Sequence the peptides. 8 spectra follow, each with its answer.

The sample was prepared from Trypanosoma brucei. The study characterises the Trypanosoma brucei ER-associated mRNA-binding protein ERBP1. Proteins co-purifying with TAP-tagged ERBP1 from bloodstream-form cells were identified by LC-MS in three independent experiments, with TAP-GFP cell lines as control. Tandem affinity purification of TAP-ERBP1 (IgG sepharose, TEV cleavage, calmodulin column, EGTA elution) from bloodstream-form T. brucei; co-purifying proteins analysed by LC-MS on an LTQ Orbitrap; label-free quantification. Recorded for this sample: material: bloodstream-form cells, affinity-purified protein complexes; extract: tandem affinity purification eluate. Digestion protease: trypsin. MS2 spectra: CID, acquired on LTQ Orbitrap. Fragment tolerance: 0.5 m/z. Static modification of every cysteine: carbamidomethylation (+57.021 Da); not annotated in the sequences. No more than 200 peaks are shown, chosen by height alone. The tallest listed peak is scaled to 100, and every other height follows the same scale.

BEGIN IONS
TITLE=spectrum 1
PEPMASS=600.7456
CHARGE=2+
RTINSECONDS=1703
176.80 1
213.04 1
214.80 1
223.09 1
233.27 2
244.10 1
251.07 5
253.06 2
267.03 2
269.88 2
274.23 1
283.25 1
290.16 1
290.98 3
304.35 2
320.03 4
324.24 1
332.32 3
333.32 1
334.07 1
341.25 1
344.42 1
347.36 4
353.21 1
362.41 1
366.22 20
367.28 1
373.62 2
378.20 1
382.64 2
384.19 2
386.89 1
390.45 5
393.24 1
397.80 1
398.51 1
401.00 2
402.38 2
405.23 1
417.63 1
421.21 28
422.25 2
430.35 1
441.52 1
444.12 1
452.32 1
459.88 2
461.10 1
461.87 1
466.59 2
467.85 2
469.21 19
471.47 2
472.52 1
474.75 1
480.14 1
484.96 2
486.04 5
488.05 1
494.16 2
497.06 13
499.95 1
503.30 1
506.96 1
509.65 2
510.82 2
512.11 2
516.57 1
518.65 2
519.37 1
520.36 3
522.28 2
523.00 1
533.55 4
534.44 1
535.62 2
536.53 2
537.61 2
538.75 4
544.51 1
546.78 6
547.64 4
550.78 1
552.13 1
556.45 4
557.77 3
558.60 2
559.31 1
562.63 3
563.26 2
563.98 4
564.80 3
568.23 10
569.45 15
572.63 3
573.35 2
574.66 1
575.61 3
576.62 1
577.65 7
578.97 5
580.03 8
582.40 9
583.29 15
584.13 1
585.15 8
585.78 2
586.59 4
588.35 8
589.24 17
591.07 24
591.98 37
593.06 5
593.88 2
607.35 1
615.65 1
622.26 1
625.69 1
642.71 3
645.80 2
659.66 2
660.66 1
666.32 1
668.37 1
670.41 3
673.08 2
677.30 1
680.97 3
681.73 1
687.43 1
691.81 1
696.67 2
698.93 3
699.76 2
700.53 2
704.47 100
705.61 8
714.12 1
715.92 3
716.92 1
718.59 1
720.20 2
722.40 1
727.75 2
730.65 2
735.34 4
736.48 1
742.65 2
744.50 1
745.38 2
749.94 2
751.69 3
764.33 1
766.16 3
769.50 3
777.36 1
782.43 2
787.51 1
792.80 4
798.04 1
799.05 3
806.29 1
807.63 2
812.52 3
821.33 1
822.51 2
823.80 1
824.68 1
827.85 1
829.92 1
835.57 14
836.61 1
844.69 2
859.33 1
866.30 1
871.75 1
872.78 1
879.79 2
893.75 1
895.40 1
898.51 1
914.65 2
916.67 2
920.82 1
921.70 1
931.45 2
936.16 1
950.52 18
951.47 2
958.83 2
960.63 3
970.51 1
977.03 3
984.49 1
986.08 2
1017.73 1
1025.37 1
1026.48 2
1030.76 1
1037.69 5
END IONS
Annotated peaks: y4 = 520.36, y6 +PS = 704.47, y7 +M = 835.57, y8 +D = 950.52, y9 +S = 1037.69, b2 +YS = 251.07, b3 +D = 366.22, b4 +M = 497.06, y5-H2O = 589.24, b2-H2O = 233.27, a4 = 469.21, precursor-H2O++ = 591.98, b3 isotope = 367.28, y6 isotope = 705.61, y7 isotope = 836.61, y8 isotope = 951.47
Best match: YSDMPSSEER - confident, 99%
Calculated mass: 1199.4765 Da
Precursor mass error: +0.1 ppm
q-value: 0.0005
Neutral mass: 1199.477 Da

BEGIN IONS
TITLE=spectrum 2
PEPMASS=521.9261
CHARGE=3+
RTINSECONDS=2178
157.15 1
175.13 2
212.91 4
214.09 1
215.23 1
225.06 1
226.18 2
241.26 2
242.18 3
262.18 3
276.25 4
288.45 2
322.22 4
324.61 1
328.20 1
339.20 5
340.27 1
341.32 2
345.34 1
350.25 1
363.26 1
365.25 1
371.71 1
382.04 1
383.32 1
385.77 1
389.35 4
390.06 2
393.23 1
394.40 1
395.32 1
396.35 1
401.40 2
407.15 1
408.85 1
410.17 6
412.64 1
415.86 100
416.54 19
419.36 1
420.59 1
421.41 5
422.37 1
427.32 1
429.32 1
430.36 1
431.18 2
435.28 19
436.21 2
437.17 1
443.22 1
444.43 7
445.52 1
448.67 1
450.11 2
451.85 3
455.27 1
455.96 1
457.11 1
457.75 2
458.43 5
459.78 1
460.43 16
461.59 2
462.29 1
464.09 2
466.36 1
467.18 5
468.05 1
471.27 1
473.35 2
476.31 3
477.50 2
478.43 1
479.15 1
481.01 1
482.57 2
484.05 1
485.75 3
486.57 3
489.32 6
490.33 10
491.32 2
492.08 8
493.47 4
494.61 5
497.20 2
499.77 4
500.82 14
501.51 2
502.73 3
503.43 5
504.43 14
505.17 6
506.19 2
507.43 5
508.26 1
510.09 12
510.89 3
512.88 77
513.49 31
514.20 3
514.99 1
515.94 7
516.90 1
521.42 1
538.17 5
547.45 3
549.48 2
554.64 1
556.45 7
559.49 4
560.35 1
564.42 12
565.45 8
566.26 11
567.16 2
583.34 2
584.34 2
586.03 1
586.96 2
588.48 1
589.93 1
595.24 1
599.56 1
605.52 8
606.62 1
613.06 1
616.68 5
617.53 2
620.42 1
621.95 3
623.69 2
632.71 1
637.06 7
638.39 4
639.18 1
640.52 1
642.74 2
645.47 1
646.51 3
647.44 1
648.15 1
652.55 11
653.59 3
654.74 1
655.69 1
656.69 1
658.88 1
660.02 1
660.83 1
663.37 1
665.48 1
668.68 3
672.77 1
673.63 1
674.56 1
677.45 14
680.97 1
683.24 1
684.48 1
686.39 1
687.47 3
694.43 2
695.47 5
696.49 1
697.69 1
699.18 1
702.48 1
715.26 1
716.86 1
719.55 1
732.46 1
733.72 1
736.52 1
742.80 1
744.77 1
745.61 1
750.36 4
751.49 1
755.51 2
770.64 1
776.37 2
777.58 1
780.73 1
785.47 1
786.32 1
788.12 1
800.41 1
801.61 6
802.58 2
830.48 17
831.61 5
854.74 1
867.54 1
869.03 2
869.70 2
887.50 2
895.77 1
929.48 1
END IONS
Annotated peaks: y1 +R = 175.13, y2 +M(ox) = 322.22, y3 +L = 435.28, y4 +E = 564.42, y5 +L = 677.45, b6 = 687.47, b8 +TV = 887.50, b9++ +L = 500.82, y3 isotope = 436.21
Best match: REPCSGTVLELM(ox)R - confident, 99%
Calculated mass: 1562.7545 Da
Precursor mass error: +1.3 ppm
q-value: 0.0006
Neutral mass: 1562.756 Da

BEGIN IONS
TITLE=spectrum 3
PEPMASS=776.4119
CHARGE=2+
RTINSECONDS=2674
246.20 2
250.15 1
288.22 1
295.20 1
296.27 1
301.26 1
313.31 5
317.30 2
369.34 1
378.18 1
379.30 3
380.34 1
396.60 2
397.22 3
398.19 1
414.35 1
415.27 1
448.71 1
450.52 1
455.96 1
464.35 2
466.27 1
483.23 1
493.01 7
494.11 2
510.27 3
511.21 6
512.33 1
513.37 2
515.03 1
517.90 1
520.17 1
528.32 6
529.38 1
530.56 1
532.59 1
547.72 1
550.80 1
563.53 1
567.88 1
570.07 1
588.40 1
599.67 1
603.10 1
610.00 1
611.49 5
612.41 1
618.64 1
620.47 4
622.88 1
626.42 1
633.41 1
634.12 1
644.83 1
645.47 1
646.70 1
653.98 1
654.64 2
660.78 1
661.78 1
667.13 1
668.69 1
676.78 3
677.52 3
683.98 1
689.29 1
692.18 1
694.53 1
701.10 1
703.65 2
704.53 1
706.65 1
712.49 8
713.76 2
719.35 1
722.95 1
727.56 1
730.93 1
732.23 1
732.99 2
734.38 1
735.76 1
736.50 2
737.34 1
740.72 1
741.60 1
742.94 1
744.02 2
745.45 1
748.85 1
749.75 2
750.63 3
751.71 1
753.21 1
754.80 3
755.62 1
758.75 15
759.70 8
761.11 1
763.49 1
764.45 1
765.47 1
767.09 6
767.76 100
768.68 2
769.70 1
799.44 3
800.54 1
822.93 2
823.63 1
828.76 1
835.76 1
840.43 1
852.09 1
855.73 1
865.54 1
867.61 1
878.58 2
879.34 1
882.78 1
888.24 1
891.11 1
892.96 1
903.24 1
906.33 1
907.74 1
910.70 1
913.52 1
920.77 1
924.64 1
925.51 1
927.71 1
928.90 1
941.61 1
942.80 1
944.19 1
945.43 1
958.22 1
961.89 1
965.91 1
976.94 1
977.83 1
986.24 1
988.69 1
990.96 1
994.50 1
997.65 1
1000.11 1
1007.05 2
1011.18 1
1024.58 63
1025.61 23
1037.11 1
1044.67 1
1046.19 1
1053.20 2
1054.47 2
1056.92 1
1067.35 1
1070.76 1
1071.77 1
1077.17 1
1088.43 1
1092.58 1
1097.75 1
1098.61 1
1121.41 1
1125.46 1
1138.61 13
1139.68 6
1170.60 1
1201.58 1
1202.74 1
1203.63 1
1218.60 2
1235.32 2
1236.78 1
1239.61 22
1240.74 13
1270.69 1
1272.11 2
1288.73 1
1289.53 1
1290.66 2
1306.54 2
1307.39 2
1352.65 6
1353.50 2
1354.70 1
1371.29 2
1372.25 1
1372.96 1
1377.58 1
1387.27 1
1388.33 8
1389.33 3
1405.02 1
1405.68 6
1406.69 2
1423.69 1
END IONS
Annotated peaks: y5 = 611.49, y6 +T = 712.49, y7 +S = 799.44, y9 +PQ = 1024.58, y10 +N = 1138.61, y11 +T = 1239.61, y11++ = 620.47, y12 +I = 1352.65, b3 +QAI = 313.31, b5 +TN = 528.32, b4-NH3 = 397.22, b5-H2O = 510.27, b5-NH3 = 511.21, b7-NH3 = 736.50, b11-NH3 = 1218.60, precursor-H2O++ = 767.76, b4-NH3 isotope = 398.19, b5-NH3 isotope = 512.33, b5 isotope = 529.38, y5 isotope = 612.41, b7-NH3 isotope = 737.34, y7 isotope = 800.54, y9 isotope = 1025.61, y10 isotope = 1139.68, y11 isotope = 1240.74, y12 isotope = 1353.50
Best match: QAITNPQSTFFAVK - confident, 99%
Calculated mass: 1550.8093 Da
Precursor mass error: -0.0 ppm
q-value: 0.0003
Neutral mass: 1550.809 Da

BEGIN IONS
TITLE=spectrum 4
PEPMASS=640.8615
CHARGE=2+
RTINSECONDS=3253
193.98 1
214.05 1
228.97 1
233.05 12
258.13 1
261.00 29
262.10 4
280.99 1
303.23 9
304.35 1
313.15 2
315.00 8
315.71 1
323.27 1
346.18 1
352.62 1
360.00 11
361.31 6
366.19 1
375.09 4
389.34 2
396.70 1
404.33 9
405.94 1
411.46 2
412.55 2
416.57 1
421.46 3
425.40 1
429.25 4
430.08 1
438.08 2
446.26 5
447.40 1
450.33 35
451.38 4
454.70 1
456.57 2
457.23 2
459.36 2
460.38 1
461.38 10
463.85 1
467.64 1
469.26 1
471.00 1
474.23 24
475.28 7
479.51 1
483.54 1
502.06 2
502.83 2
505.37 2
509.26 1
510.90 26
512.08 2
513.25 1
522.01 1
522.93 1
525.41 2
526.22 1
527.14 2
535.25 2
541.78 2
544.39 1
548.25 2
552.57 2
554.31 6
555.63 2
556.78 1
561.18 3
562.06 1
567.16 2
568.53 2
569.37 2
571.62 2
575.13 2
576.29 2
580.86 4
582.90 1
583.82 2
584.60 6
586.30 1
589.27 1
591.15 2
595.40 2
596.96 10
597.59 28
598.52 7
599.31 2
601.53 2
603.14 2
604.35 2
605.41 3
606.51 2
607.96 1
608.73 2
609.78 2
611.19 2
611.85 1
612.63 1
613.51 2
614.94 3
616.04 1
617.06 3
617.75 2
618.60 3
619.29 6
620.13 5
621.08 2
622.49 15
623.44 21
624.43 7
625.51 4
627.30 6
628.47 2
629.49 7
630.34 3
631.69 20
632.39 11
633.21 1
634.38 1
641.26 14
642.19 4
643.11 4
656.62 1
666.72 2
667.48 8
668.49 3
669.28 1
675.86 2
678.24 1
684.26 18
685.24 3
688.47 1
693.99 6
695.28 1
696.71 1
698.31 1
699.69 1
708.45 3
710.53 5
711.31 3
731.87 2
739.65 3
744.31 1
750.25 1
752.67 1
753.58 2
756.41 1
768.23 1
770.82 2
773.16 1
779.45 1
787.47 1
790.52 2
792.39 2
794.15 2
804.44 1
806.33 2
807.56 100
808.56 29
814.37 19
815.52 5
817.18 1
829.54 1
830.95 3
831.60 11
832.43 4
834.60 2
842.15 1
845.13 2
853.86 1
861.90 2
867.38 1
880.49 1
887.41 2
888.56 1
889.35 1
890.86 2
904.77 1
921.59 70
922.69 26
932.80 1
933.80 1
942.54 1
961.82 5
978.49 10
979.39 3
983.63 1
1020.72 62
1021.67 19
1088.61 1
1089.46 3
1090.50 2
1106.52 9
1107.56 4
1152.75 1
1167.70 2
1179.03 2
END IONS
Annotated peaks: y2 +QR = 303.23, y3 +F = 450.33, y6 +PLF = 807.56, y6++ = 404.33, y7 +N = 921.59, y7++ = 461.38, y8 +V = 1020.72, y8++ = 510.90, y9 +F = 1167.70, b2 +LF = 261.00, b3 +V = 360.00, b4 +N = 474.23, b6 +PL = 684.26, b7 +F = 831.60, b8 +F = 978.49, b9 +Q = 1106.52, b4-NH3 = 457.23, b5-NH3 = 554.31, b6-NH3 = 667.48, b7-NH3 = 814.37, b9-NH3 = 1089.46, a2 = 233.05, a4 = 446.26, precursor-H2O++ = 631.69, y3 isotope = 451.38, b4 isotope = 475.28, b6-NH3 isotope = 668.49, b6 isotope = 685.24, y6 isotope = 808.56, b7-NH3 isotope = 815.52, b7 isotope = 832.43, y7 isotope = 922.69, b8 isotope = 979.39, y8 isotope = 1021.67, b9-NH3 isotope = 1090.50, b9 isotope = 1107.56
Best match: LFVNPLFFQR - confident, 99%
Calculated mass: 1279.7077 Da
Precursor mass error: +0.6 ppm
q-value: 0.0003
Neutral mass: 1279.708 Da

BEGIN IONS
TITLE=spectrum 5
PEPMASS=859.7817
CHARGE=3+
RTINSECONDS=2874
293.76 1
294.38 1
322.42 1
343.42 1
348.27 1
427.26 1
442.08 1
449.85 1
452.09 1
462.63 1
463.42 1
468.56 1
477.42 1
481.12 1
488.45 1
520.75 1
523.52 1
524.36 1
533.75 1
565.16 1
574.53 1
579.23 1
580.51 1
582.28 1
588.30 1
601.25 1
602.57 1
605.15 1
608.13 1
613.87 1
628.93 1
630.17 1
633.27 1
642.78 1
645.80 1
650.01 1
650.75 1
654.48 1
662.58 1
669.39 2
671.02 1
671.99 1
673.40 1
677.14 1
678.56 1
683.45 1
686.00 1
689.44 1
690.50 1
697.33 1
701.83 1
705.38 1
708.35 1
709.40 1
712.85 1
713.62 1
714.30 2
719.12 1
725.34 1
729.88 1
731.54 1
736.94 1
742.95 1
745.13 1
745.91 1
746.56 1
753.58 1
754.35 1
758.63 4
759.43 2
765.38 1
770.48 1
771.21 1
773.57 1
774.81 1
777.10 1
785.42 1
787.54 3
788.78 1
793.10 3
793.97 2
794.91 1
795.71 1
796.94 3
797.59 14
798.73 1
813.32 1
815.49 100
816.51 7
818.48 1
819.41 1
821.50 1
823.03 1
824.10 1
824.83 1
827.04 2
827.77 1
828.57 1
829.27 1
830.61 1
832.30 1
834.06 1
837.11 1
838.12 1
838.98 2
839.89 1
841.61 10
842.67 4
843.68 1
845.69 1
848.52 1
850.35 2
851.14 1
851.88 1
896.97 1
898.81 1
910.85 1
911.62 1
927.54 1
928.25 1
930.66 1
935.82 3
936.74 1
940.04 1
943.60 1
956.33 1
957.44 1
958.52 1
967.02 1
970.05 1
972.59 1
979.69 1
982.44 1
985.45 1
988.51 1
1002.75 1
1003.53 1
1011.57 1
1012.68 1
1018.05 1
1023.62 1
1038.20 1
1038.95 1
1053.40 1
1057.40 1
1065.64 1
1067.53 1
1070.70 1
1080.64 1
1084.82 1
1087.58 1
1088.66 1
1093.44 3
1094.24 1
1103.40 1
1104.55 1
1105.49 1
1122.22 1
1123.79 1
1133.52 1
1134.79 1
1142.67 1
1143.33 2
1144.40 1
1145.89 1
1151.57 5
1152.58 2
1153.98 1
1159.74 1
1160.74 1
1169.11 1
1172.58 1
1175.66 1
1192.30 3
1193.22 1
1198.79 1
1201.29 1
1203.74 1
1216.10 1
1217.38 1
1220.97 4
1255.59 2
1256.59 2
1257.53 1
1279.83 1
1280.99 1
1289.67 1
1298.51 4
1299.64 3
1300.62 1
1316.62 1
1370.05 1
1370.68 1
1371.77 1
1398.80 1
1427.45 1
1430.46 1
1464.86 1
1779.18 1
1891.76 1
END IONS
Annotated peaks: y8 = 758.63, y13 = 1298.51, y18++ = 935.82, y20++ +WE = 1093.44, y22++ +VV = 1192.30, y23++ +G = 1220.97, b10 = 1151.57, b10 isotope = 1152.58, y13 isotope = 1299.64
Best match: HGVVWEGCLLKPNMVVPGAESGLK - probable, 90%
Calculated mass: 2576.3243 Da
Precursor mass error: -0.4 ppm
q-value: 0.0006
Neutral mass: 2576.323 Da

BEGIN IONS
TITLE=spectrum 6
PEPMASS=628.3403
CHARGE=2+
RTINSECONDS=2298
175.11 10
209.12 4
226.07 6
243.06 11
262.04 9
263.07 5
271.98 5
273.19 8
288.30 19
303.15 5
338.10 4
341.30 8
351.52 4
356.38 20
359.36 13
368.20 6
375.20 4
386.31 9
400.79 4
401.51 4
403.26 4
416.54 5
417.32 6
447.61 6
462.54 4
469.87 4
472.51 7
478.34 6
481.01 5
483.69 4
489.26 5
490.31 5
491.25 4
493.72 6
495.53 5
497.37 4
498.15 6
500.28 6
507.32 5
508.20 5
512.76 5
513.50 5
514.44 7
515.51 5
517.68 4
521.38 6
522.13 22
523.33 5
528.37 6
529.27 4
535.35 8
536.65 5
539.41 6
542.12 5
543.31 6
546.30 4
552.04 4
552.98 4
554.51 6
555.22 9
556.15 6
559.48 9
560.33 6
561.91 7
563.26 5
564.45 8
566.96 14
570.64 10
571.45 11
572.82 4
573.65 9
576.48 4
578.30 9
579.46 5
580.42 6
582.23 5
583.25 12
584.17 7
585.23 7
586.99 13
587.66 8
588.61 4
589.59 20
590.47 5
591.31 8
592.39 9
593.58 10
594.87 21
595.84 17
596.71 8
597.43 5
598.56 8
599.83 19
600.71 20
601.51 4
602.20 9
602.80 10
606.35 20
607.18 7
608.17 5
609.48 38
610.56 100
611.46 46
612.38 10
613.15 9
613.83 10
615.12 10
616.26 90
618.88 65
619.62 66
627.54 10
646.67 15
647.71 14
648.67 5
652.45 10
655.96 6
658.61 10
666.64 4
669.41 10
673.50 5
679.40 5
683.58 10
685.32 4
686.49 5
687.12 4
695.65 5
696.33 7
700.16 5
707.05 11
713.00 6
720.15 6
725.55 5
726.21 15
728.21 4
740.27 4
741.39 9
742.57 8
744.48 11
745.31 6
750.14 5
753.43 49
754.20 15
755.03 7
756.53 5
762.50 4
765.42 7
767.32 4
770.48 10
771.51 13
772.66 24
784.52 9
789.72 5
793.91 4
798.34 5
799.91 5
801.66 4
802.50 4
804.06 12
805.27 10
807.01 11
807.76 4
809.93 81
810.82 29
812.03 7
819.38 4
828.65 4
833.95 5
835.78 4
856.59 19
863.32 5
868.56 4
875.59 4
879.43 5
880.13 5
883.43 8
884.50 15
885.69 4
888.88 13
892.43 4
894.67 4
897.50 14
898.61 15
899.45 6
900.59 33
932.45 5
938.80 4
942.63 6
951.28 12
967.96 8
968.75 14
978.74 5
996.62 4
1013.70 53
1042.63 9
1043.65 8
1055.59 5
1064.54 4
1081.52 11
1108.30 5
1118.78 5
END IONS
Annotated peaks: y1 +R = 175.11, y2 +L = 288.30, y3 +A = 359.36, y4 +L = 472.51, y6 +AD = 658.61, y7 +N = 772.66, y8 +Q = 900.59, y9 +L = 1013.70, y10++ +Q = 571.45, b3 +NQL = 356.38, b6 +QNA = 669.41, b7 +D = 784.52, b8 +L = 897.50, y3-H2O = 341.30, b5-H2O = 580.42, b6-NH3 = 652.45, precursor-H2O++ = 619.62
Best match: NQLQNADLALR - confident, 99%
Calculated mass: 1254.6680 Da
Precursor mass error: -1.6 ppm
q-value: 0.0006
Neutral mass: 1254.666 Da

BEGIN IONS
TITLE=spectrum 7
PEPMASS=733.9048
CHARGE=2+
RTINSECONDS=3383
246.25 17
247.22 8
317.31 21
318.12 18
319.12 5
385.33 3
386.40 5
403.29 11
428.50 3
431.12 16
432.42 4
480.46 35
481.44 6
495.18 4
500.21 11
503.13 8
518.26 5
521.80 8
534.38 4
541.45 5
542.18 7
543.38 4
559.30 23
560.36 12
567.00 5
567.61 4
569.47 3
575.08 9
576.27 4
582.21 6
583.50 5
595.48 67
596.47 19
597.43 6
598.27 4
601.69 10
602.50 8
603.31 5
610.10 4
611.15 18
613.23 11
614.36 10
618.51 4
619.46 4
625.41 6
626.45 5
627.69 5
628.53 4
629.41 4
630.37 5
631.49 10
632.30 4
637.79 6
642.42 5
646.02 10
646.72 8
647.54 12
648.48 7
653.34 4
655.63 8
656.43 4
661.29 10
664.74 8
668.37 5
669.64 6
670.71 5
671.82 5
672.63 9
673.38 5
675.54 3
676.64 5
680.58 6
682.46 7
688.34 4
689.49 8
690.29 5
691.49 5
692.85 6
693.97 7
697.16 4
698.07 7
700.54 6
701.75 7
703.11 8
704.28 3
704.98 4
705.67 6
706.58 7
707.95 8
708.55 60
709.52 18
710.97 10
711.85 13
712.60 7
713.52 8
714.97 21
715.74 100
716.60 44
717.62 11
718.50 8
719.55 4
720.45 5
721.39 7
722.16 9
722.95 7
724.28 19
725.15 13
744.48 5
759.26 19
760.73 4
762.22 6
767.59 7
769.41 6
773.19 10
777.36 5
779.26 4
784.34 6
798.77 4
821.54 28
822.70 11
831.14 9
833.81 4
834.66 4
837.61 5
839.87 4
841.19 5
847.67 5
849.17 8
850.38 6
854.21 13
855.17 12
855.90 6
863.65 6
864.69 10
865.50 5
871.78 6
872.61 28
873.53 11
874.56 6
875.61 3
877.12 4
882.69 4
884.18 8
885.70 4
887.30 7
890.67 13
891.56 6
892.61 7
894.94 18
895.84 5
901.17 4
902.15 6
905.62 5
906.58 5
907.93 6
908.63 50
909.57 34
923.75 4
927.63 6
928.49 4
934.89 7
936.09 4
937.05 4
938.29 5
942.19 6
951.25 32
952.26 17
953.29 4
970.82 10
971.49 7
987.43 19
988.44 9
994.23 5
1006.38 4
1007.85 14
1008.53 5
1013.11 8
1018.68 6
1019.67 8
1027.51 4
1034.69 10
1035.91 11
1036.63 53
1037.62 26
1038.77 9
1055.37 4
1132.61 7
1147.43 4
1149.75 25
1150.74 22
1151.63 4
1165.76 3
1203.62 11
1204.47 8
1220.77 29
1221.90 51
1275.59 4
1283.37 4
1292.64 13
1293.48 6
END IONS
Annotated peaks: y2 +AR = 246.25, y3 +A = 317.31, y4 +Y = 480.46, y5 +D = 595.48, y6 +L = 708.55, y7 +L = 821.54, y8 +S = 908.63, y9 +Q = 1036.63, y10 +L = 1149.75, y11 +A = 1220.77, y11++ = 611.15, b5 = 559.30, b8 +SLL = 872.61, b11 +DYA = 1221.90, b12 +A = 1292.64, b5-H2O = 541.45, a4 = 403.29, y4 isotope = 481.44, y5 isotope = 596.47, y6 isotope = 709.52, y7 isotope = 822.70, b8 isotope = 873.53, y8 isotope = 909.57, y9 isotope = 1037.62, b12 isotope = 1293.48
Best match: FVALQSLLDYAAR - confident, 99%
Calculated mass: 1465.7929 Da
Precursor mass error: +1.5 ppm
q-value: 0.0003
Neutral mass: 1465.795 Da

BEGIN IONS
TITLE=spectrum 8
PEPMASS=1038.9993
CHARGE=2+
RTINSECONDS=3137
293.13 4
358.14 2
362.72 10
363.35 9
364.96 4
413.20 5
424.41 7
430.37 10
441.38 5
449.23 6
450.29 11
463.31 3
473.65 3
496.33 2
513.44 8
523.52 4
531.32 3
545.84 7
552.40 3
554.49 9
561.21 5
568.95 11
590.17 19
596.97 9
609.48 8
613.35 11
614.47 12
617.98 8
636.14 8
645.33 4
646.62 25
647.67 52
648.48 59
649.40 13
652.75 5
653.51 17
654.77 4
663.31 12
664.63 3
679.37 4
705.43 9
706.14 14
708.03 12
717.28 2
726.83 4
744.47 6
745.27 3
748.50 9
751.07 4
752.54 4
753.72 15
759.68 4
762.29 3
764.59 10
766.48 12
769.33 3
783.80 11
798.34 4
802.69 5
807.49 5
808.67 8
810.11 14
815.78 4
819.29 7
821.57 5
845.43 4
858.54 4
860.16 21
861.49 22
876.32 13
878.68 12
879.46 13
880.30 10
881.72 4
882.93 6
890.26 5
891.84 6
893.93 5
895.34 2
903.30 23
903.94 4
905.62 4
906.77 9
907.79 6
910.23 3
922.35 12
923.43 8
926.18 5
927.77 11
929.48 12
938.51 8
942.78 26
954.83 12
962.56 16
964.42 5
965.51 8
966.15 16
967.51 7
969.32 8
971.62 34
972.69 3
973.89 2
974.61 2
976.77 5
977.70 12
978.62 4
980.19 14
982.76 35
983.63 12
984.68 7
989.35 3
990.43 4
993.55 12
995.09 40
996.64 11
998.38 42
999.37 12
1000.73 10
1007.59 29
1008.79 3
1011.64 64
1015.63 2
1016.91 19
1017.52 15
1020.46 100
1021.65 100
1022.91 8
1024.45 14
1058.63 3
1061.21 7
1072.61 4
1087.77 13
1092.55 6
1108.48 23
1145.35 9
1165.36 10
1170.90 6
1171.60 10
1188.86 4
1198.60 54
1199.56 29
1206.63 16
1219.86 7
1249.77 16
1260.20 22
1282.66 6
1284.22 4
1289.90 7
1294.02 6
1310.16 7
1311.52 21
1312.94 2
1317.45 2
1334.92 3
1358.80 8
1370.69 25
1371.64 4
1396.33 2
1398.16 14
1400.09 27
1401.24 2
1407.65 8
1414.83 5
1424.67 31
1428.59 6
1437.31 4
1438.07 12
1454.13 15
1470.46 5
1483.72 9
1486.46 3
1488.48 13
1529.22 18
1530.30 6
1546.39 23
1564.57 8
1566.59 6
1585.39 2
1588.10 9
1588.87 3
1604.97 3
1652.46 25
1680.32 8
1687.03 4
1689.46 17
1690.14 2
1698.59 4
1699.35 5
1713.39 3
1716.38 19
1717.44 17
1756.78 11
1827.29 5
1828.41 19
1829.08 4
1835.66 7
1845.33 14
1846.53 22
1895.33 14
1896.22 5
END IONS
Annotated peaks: y5 = 531.32, y10 = 1198.60, y11 +L = 1311.52, y12 +L = 1424.67, y15 +M(ox)TY = 1835.66, b6 = 766.48, b7 +L = 879.46, b9 +YE = 1171.60, y12-NH3 = 1407.65, b5-NH3 = 636.14, b7-H2O = 861.49, b8-H2O = 1024.45, y10 isotope = 1199.56
Best match: QIM(ox)TYLLYEM(ox)VEGLEGR - probable, 90%
Calculated mass: 2075.9908 Da
Precursor mass error: -3.2 ppm
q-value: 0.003
Neutral mass: 2075.984 Da